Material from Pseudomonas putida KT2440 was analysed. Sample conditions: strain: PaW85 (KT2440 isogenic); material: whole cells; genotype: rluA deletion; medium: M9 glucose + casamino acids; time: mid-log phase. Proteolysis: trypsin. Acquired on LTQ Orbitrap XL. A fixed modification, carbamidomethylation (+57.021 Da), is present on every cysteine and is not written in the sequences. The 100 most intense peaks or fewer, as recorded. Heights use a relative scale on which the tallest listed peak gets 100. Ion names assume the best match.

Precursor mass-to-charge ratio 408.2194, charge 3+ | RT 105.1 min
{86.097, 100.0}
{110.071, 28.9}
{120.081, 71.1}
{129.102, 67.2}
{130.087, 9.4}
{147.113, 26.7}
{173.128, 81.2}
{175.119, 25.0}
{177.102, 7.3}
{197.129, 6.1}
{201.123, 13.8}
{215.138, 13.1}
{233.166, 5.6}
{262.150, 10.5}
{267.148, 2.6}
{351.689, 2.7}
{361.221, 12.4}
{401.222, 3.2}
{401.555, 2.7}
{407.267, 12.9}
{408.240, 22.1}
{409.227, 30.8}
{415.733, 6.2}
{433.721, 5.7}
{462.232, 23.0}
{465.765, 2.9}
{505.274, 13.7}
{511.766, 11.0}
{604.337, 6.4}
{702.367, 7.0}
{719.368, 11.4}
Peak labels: 86.097 is Imm-L/I; 120.081 is Imm-F; 173.128 is a2+; 175.119 is y1+; 201.123 is b2+; 433.721 is y7++; 462.232 is y8++; 505.274 is y4+; 511.766 is y9++; 604.337 is y5+; 719.368 is y6+
Matches:
1. SLVGFDVSKDR - near certain, 99%
Backbone bonds with an ion: 7 of 10; From protein: Iron-sulfur cluster-binding protein (PP_4259, Q88F40); Taxon: Pseudomonas putida; Residues the ladder does not order: S1-L2, S8-D10